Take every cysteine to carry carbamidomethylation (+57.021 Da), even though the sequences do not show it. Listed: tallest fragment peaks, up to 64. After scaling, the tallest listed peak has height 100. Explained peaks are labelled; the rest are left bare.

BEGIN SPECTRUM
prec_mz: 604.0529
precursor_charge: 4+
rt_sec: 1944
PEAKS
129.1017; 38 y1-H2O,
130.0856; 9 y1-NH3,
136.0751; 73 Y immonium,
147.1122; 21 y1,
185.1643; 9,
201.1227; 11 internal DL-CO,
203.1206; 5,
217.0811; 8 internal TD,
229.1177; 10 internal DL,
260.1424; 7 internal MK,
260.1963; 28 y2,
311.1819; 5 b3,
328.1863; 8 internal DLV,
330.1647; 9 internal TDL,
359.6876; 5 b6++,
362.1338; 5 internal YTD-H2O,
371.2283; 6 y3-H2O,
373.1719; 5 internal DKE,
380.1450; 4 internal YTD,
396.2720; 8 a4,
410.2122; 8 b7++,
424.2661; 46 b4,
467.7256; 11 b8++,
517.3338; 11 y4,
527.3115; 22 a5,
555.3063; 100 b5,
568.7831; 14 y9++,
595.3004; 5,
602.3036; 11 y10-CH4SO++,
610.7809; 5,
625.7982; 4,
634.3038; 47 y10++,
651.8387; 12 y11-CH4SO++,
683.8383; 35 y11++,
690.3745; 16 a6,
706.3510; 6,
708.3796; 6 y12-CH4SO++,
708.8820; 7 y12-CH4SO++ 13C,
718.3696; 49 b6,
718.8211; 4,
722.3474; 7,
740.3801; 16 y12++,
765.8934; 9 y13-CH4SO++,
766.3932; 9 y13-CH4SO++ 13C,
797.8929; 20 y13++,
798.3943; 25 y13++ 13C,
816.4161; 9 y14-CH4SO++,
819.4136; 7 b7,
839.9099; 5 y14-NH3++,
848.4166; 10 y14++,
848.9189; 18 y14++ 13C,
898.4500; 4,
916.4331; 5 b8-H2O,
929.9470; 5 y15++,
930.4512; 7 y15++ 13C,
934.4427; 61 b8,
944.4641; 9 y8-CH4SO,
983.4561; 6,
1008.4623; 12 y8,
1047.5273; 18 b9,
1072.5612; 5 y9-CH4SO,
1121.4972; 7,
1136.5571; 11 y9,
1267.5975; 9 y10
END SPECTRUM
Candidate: RPGLMYTDLVMKDM[+15.9949]NDKEIK
Probability correct: 99%
Modifications: oxidation on M14; Elemental formula: C103H173N27O33S3; Error: -1.1 ppm; Share of listed intensity explained: 94%; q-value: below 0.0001; Observed mass: 2412.182 Da; Stretches of unproven order: R1-G3, D13-D16, K17-E18

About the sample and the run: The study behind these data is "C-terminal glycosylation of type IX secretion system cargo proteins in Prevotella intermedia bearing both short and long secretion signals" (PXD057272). Derived from Prevotella intermedia ATCC 25611 = DSM 20706. Sample details: strain: ATCC 25611; medium: brain-heart infusion and tryptic soy broth with hemin, vitamin K and cysteine; time: 24 h growth. Digestion: trypsin. The data come from Orbitrap Fusion Lumos.